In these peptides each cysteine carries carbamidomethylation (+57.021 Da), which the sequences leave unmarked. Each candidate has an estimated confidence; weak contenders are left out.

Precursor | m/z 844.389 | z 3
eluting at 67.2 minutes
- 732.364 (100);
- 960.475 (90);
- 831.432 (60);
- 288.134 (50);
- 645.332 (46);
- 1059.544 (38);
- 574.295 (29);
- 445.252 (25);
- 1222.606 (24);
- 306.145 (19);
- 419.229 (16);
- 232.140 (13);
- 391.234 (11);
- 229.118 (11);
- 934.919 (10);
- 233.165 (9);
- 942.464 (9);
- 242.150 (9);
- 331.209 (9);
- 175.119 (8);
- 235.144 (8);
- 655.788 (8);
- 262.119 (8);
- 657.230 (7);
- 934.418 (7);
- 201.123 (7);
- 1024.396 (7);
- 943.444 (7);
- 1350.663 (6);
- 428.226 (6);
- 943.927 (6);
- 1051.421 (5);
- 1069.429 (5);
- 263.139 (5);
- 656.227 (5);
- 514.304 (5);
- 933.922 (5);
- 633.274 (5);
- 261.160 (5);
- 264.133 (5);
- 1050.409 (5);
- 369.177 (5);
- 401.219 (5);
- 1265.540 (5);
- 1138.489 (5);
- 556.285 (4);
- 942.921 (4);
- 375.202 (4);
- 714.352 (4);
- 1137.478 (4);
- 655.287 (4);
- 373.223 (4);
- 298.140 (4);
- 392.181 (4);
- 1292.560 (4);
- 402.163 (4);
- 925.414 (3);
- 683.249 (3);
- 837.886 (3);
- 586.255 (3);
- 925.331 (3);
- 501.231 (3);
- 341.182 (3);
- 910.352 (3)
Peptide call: GTFIIDPDGVIQYVEVSAENVGR plus an iron(III) ion in place of three protons (+52.911 Da), site not determined
Est. probability: 90%
Other possibilities: none found
From protein: Alkyl hydroperoxide reductase C (Cthe_1965, A3DGV4)
Observed mass: 2530.145 Da
Annotation:
175.119 y1
232.140 y2
331.209 y3
445.252 y4
574.295 y5
645.332 y6
732.364 y7
831.432 y8
960.475 y9
1059.544 y10
1222.606 y11
1350.663 y12
942.921 y17²⁺
306.145 b3
419.229 b4
428.226 y4-NH3
556.285 y5-H2O
714.352 y7-H2O
942.464 y9-H2O
943.444 y9-NH3
933.922 y17-H2O²⁺
288.134 b3-H2O
401.219 b4-H2O
514.304 b5-H2O
1050.409 b10-H2O
391.234 a4
201.123 internal ID-CO
229.118 internal ID
233.165 internal FI-CO
235.144 internal YV-CO
242.150 internal IQ
261.160 internal FI
263.139 internal YV
392.181 internal YVE
402.163 internal SAEN
934.418 y17-H2O²⁺+i
934.919 y17-H2O²⁺+2i
1051.421 b10-H2O+i

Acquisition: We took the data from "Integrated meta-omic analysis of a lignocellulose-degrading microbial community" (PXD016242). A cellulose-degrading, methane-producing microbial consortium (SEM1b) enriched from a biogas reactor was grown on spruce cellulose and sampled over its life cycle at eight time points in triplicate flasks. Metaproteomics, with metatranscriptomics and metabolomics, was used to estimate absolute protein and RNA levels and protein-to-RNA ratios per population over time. Experimental condition: organism: SEM1b microbial consortium (Ruminiclostridium thermocellum, Coprothermobacter proteolyticus, Methanothermobacter thermautotrophicus and others); material: cells from culture; medium: spruce cellulose medium; time: 13 h. Cleaved with trypsin. Instrument: Q Exactive; fragmentation: HCD.